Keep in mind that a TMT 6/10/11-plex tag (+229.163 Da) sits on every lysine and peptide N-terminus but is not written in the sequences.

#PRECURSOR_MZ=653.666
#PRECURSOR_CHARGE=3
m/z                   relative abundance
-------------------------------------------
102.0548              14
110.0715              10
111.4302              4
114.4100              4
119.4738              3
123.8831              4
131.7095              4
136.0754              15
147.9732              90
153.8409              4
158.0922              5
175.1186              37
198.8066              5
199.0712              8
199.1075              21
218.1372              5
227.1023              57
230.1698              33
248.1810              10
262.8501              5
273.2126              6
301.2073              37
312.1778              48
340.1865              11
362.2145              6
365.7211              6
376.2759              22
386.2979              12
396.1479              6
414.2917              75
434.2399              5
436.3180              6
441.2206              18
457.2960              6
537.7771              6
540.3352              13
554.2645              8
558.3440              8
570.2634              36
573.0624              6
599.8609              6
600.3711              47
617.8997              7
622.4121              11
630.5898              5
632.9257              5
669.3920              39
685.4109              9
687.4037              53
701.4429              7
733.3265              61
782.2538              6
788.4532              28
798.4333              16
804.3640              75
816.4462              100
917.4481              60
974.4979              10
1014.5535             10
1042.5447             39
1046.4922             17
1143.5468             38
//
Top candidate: AIWSEPELAYEEHR, confident
Chemical formula: C86[13C]4H132N21[15N]O27; Calculated monoisotopic mass: 1957.9737 Da; Bonds covered: 13 of 13; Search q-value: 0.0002; Taxon: Canis lupus
What each peak is: imm E (102.0548) | imm H (110.0715) | imm Y (136.0754) | y1-NH3 (158.0922) | y1 (175.1186) | internal EP-CO (199.1075) | internal EP (227.1023) | intact tag (230.1698) | a1 (273.2126) | b1 (301.2073) | y2 (312.1778) | internal PEL (340.1865) | a2 (386.2979) | b2 (414.2917) | y3 (441.2206) | y4 (570.2634) | b3 (600.3711) | b4-H2O (669.3920) | b4 (687.4037) | y5 (733.3265) | a5 (788.4532) | b5-H2O (798.4333) | y6 (804.3640) | b5 (816.4462) | y7 (917.4481) | a7 (1014.5535) | b7 (1042.5447) | y8 (1046.4922) | y9 (1143.5468)

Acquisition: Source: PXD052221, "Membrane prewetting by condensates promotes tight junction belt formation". The material is from Canis lupus familiaris. The sample: strain: MDCK-II. Digest: trypsin. The experiment used Orbitrap Fusion Lumos as its mass spectrometer.